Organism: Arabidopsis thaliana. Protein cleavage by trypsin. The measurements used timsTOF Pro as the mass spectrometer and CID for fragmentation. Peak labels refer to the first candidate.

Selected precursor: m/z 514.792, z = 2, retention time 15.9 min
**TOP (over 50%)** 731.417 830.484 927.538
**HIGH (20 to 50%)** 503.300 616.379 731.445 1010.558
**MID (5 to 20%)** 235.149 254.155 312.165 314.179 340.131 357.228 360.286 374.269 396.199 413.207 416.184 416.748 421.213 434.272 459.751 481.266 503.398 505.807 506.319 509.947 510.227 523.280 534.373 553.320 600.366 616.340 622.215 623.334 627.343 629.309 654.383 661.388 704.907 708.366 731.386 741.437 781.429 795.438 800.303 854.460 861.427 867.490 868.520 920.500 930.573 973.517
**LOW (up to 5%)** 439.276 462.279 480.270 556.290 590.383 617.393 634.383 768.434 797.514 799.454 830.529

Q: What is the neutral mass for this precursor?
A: In daltons, 1027.569, from (m/z − 1.00728) × 2.

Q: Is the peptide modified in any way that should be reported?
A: Nope.

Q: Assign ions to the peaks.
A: [(927.54, "y_8"), (731.42, "y_6"), (830.48, "y_7"), (616.38, "y_5"), (503.30, "y_4"), (357.23, "y_3-NH3"), (413.21, "b_4"), (854.46, "b_8"), (708.37, "b_7-H2O")]

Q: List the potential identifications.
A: TPVDIEAKR, confident

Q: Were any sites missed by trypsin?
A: n = 1; after K8.

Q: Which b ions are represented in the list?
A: b4 and b8.

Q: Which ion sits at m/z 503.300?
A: Assignment for m/z 503.300: y_4, i.e. the last 4 residues (EAKR), charge 1+.